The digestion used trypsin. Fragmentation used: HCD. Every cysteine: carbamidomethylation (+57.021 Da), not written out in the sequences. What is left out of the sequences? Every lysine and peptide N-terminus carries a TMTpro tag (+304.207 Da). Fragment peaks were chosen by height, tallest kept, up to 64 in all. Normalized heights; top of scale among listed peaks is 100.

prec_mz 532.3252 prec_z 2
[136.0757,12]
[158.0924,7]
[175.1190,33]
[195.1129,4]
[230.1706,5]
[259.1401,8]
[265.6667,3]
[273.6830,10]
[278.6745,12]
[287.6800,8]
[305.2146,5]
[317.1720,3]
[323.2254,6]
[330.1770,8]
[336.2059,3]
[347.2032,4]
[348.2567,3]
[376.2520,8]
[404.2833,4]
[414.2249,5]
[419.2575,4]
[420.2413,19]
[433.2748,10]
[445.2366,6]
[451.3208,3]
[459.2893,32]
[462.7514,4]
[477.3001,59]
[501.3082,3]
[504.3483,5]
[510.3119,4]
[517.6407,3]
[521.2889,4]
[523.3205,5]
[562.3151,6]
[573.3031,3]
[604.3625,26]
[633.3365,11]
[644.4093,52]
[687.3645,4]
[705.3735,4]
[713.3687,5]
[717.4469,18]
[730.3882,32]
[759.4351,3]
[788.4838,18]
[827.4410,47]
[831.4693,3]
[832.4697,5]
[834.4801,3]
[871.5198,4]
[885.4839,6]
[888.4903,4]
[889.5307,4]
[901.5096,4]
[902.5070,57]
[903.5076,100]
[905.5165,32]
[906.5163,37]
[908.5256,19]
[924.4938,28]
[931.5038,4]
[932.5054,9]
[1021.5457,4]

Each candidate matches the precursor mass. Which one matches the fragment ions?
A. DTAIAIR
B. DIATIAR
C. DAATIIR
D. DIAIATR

D, namely DIAIATR. Matched b and y fragment ions: 5 for A, 5 for B, 5 for C and 8 for D.

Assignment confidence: 85%
Fragment matches:
158.0924  y1-NH3
175.1190  y1
259.1401  y2-NH3
305.2146  whole tag
330.1770  y3-NH3
347.2032  y3
420.2413  b1
523.3205  precursor-H2O^2
604.3625  b3
644.4093  y6
717.4469  b4
788.4838  b5
871.5198  b6-H2O
889.5307  b6